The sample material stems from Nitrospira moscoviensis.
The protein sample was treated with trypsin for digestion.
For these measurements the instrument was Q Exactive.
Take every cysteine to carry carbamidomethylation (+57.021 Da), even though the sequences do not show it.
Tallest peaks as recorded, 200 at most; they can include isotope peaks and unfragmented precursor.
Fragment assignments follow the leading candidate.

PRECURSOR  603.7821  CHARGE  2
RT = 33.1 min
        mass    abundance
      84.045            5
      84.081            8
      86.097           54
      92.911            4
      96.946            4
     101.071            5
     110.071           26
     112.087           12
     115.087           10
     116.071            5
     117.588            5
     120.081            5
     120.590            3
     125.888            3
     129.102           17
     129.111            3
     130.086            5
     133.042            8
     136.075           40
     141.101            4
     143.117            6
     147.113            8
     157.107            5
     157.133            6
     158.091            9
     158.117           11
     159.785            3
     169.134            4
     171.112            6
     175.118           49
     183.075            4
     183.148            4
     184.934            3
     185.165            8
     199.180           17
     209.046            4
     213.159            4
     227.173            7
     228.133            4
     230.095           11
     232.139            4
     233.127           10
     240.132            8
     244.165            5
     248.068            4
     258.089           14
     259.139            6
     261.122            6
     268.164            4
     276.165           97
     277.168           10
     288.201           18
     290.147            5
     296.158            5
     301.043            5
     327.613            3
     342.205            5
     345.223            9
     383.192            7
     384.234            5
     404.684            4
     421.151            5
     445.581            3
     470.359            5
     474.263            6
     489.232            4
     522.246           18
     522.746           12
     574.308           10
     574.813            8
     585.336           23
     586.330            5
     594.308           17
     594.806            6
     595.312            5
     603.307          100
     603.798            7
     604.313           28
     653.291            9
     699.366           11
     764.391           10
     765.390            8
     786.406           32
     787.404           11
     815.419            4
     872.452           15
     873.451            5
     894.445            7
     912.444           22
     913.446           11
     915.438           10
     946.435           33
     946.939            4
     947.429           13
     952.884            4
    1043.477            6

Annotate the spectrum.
[(175.118, "y1"), (288.201, "y2"), (585.336, "y5"), (699.366, "y6"), (786.406, "y7"), (946.435, "y8"), (1043.477, "y9"), (522.246, "y9(2+)"), (261.122, "b2"), (421.151, "b3"), (157.107, "y1-H2O"), (158.091, "y1-NH3"), (233.127, "a2"), (84.045, "immonium E-H2O"), (86.097, "immonium L/I"), (112.087, "immonium R-NH3"), (133.042, "immonium C(cam)"), (136.075, "immonium Y"), (522.746, "y9(2+)+i"), (787.404, "y7+i")]

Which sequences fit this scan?
1. YPCSNPAELR (prob. 0.99)

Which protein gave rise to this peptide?
Uncharacterized protein (NITMOv2_1363, A0A0K2G9Z0), residues 243 to 252.

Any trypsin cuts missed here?
The peptide contains none.